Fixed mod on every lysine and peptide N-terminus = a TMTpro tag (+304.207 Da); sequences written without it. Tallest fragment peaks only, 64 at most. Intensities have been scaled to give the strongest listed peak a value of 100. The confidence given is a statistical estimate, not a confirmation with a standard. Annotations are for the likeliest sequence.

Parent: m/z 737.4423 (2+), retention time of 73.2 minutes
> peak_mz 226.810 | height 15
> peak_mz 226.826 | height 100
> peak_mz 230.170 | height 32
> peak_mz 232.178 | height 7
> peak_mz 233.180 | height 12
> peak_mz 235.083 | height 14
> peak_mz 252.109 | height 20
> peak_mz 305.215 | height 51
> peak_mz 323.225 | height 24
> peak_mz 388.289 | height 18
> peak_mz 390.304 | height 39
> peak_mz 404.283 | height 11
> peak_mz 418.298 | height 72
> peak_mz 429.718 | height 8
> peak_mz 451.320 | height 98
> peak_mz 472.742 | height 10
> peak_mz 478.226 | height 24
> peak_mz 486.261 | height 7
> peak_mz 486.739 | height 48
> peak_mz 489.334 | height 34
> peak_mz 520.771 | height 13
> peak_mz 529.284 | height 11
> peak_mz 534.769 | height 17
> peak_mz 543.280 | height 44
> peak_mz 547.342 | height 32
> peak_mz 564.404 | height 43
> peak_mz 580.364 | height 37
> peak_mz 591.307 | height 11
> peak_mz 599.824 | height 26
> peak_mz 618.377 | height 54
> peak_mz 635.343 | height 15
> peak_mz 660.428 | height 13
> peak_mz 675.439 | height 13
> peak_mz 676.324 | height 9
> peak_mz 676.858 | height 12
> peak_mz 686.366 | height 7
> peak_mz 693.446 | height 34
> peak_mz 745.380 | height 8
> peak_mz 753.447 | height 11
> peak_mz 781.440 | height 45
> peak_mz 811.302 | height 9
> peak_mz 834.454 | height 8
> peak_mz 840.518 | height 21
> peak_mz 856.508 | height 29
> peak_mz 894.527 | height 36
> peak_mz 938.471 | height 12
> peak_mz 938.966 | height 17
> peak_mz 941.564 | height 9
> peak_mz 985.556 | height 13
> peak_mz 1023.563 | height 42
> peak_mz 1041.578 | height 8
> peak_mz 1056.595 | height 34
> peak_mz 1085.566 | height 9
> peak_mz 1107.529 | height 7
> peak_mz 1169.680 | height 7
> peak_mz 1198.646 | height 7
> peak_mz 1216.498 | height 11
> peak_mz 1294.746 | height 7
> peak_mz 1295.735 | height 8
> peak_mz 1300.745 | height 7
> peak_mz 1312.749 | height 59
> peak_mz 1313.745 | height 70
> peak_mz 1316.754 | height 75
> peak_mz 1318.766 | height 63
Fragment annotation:
y1 +K: 451.320
y2 +E: 580.364
y3 +L: 693.446
y4 +Y: 856.508
y5 +E: 985.556
y6 +A: 1056.595
b1 +L: 418.298
b2 +A: 489.334
b3 +E: 618.377
b4 +Y: 781.440
b5 +L: 894.527
b6 +E: 1023.563
y3-H2O: 675.439
a1: 390.304
a4: 753.447
cleaved tag: 305.215
Proposed sequence: LAEYLEK
Confidence in the match: 99%
Monoisotopic mass: 1472.8736 Da
Mass error: -2.4 ppm
Bond coverage: 6 of 6
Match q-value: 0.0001
Source protein: Activator of Hsp90 ATPase homologue 1/2-like C-terminal domain-containing protein (Bd3667, Q6MH87)
Precursor neutral mass: 1472.870 Da
Order not shown by the fragments: none

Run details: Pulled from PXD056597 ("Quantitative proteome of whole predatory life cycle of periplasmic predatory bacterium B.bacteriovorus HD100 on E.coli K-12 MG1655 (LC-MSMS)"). Sample species: Bdellovibrio bacteriovorus HD100. Proteins were subjected to digestion with trypsin. The mass spectrometer used for acquisition was Orbitrap Fusion Lumos.